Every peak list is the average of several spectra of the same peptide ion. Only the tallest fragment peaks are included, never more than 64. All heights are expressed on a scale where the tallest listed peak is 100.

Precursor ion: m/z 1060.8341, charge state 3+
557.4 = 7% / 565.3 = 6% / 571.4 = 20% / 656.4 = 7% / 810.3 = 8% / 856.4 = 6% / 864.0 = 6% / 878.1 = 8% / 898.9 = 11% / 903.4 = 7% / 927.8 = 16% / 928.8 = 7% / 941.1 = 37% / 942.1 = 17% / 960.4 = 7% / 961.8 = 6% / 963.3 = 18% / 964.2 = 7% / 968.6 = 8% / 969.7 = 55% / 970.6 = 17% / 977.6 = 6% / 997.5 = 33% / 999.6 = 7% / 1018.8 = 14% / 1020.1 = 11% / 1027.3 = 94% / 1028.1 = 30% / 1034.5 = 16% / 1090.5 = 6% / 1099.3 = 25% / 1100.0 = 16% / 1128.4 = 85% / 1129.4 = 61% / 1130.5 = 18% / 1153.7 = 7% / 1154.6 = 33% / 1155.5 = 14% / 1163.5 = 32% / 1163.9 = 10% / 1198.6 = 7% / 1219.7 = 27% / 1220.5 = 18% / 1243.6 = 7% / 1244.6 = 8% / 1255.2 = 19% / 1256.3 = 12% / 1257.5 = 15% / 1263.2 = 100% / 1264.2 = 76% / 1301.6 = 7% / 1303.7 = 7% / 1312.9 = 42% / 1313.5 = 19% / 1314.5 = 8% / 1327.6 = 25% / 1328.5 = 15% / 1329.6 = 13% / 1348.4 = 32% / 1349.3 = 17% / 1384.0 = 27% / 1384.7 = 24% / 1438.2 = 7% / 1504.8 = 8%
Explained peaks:
m/z 557.4: b6
m/z 656.4: b7
m/z 856.4: b9
m/z 864.0: y14 2+
m/z 878.1: b17 2+
m/z 903.4: y7
m/z 927.8: b18 2+
m/z 941.1: y16 2+
m/z 960.4: y17-H2O 2+
m/z 963.3: b19 2+
m/z 969.7: y17 2+
m/z 1018.8: y18 2+ or b20-NH3 2+
m/z 1027.3: b20 2+
m/z 1099.3: y19 2+
m/z 1128.4: y9
m/z 1129.4: y9 iso1
m/z 1163.5: y20 2+
m/z 1219.7: y21 2+
m/z 1243.6: b12
m/z 1263.2: y22 2+
m/z 1303.7: y23-H2O 2+
m/z 1312.9: y23 2+
m/z 1327.6: y11
m/z 1328.5: y11 iso1
m/z 1348.4: y24 2+
m/z 1384.0: y25 2+
m/z 1438.2: b27 2+
First choice: GEEVAAVSLQC[+57.0215]VGPGHYVAQPQSEYAFMR, probability 99%
Calculated mass: 3179.4805 Da | Matched intensity: 58% | Backbone bonds with an ion: 16 of 28 | From protein: Glutathione import ATP-binding protein GsiA (gsiA, P75796) | Order taken from the database: G1-V4, C11-V12, P14-G15, H16-Y17, P21-Q22, S23-F27, M28-R29

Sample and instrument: Sample from Escherichia coli. Fragmentation type: CID. MS2 resolution: low (0.5 m/z tolerance).